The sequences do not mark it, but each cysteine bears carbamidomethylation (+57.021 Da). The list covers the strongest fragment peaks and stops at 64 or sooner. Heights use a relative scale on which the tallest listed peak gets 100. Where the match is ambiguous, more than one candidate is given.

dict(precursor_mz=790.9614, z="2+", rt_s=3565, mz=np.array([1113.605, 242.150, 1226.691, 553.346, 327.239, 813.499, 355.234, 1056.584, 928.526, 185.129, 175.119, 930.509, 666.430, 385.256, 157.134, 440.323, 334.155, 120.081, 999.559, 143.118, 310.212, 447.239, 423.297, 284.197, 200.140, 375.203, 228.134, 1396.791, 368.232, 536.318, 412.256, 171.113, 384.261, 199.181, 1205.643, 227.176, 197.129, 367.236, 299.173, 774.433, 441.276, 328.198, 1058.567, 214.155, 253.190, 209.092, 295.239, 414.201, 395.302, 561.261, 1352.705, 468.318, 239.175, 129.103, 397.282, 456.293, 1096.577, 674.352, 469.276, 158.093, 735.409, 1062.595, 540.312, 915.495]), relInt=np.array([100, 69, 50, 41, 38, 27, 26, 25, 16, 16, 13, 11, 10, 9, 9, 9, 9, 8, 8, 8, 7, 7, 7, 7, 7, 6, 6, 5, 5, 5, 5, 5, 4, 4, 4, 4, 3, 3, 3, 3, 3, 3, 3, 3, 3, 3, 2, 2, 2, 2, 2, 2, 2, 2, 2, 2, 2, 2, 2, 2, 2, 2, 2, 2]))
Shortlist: {"LAGLLGGADFLPAPLR": 0.99}
Elemental formula: C74H121N19O19 | Calculated mass: 1579.9086 Da | Precursor mass error: -0.2 ppm | Intensity explained: 82% | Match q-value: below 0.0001 | Species: Frankia alni | Precursor neutral mass: 1579.908 Da | Residues whose order the peaks leave open: L1-A2, P14-L15
Marked peaks: 120.081 -> F immonium; 143.118 -> GL-CO internal; 157.134 -> a2; 158.093 -> y1-NH3; 171.113 -> GL internal; 175.119 -> y1; 185.129 -> b2; 199.181 -> LL-CO internal; 214.155 -> a3; 227.176 -> LL internal; 228.134 -> LGG internal; 242.150 -> b3; 284.197 -> GLL internal; 299.173 -> LGGA internal; 327.239 -> a4; 355.234 -> b4; 368.232 -> y3-NH3; 385.256 -> y3; 440.323 -> a5; 456.293 -> y4; 468.318 -> b5; 536.318 -> y5-NH3; 553.346 -> y5; 666.430 -> y6; 813.499 -> y7; 915.495 -> b10; 928.526 -> y8; 999.559 -> y9; 1056.584 -> y10; 1096.577 -> y11-NH3; 1113.605 -> y11; 1226.691 -> y12; 1396.791 -> y14

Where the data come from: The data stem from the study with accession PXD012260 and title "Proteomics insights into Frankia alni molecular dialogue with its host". The sample originates from Frankia alni ACN14a. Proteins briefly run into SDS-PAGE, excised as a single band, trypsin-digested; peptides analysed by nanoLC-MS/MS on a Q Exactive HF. Protease: trypsin.